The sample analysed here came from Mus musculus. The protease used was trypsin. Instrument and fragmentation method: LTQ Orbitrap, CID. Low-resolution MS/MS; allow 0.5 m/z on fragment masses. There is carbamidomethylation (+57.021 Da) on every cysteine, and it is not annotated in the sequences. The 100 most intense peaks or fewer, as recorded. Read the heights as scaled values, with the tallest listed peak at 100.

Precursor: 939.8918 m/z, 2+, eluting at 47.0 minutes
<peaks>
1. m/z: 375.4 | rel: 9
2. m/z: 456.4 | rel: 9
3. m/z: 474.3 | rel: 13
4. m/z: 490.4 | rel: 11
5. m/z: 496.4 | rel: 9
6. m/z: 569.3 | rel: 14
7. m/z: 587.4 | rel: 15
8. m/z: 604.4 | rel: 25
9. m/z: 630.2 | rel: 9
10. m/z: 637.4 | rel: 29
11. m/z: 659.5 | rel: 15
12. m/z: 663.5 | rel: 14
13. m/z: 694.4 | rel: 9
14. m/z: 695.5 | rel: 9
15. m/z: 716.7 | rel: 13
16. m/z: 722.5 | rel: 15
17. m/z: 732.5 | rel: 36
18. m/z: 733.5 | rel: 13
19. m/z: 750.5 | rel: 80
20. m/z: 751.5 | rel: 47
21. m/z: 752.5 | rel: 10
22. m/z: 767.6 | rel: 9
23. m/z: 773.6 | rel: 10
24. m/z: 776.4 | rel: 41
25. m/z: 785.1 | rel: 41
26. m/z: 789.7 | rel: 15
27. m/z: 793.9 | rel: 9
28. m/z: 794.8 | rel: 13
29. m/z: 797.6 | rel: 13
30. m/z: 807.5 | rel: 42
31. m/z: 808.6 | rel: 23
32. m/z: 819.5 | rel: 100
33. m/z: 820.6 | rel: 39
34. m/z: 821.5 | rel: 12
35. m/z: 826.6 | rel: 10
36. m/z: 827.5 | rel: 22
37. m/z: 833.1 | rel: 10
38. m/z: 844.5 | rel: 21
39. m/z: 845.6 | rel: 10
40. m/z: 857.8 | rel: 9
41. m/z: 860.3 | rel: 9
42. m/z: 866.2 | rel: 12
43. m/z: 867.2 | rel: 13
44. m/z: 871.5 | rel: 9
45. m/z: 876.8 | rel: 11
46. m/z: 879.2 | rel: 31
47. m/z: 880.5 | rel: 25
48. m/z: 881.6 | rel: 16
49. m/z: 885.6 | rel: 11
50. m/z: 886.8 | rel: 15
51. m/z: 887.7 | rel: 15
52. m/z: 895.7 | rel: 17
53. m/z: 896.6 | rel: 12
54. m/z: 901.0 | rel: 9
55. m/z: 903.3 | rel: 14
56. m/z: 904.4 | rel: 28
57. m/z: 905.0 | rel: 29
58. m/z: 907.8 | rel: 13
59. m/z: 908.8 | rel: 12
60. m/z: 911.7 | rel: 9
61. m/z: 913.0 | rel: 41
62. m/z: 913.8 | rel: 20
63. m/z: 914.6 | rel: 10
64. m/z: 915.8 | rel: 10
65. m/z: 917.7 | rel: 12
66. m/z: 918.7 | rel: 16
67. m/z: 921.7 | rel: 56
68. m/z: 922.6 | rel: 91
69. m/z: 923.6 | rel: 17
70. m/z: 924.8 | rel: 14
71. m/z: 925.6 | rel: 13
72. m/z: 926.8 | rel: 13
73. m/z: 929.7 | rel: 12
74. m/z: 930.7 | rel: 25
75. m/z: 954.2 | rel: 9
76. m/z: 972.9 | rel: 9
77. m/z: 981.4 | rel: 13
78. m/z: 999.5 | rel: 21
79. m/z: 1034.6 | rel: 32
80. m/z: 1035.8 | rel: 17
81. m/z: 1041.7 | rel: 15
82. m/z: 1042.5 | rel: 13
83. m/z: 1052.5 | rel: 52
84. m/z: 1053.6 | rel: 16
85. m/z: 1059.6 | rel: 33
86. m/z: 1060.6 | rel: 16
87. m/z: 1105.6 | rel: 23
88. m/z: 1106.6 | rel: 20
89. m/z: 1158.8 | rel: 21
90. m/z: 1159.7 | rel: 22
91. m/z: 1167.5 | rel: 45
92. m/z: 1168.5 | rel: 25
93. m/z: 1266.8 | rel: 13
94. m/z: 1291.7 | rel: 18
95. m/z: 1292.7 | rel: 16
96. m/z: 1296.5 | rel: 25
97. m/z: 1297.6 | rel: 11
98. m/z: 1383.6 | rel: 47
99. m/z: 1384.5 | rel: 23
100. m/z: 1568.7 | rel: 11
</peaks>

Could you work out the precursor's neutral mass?
Applying (m/z − 1.00728) × 2 yields 1877.769 Da.

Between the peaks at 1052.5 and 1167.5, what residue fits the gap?
That is a gap of 115.0, so it matches aspartate (D) (residue mass 115.0).

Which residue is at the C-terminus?
Arginine (R).

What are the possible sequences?
FYGQSEDGDEFNDSIR, probability 0.99

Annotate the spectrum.
y9 at 1052.5, y12 at 1383.6, y10 at 1167.5, y14++ at 785.1, y7 at 880.5, y11 at 1296.5, y10 isotope at 1168.5, y5 at 604.4, y12 isotope at 1384.5, b7 at 827.5, b9 at 999.5, y9 isotope at 1053.6, y7 isotope at 881.6, b9-H2O at 981.4, y14 at 1568.7, y11 isotope at 1297.6, y4 at 490.4, b4 at 496.4, b6-NH3 at 695.5, b6-H2O at 694.4, y3 at 375.4

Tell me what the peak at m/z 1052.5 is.
Identity of m/z 1052.5: y9 - the last 9 residues (GDEFNDSIR), charge 1+.

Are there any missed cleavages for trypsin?
None.

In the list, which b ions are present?
b4, b7 and b9.